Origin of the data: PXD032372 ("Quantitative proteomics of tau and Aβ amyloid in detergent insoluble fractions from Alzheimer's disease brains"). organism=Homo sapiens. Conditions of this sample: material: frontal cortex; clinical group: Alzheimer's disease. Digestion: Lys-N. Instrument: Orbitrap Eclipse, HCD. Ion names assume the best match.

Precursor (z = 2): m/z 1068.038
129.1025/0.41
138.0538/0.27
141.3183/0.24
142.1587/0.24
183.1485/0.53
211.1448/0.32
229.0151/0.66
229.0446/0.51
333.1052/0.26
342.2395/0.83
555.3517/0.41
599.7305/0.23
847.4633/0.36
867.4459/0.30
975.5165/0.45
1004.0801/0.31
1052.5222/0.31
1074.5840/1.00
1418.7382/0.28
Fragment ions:
342.2395,y3
555.3517,b5
847.4633,b7
975.5165,b8
1074.5840,b9
Top candidate: KAIEIYEQVGANTM[Oxidation]DNPLL, probability 0.90
Modified residues: oxidation on M14
Molecular formula: C93H151N23O32S
Organism: Homo sapiens